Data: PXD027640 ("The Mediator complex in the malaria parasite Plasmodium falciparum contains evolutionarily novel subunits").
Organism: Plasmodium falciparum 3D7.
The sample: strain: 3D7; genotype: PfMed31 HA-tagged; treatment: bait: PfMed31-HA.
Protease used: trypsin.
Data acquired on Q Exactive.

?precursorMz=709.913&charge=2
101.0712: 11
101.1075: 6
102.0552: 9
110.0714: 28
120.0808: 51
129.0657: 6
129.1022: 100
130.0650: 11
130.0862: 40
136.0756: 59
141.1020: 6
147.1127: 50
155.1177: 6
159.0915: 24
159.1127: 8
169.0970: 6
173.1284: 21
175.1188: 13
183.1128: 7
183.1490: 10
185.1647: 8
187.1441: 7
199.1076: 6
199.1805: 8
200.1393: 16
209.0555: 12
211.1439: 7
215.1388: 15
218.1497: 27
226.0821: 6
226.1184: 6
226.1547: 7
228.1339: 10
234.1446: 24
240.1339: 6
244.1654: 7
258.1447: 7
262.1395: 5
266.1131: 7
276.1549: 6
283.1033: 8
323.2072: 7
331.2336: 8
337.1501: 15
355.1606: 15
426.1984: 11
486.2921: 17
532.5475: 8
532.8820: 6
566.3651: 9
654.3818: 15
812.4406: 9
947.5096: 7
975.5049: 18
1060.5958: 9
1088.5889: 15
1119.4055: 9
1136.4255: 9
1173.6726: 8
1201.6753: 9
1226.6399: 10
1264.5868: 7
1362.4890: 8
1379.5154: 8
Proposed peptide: EIWRVQYLLAK
Probability correct: 99%
Next best: none in contention
Elemental formula: C68H107N17O16; Explained intensity: 48%; Order taken from the database: E1-Q6
Interpreted peaks: 147.1127 = y1; 218.1497 = y2; 331.2336 = y3; 812.4406 = b6; 975.5049 = b7; 1088.5889 = b8; 1201.6753 = b9; 129.1022 = y1-H2O; 130.0862 = y1-NH3; 200.1393 = y2-H2O; 102.0552 = a1; 215.1388 = a2; 947.5096 = a7; 1060.5958 = a8; 1173.6726 = a9; 101.0712 = Q immonium; 101.1075 = K immonium; 136.0756 = Y immonium; 159.0915 = W immonium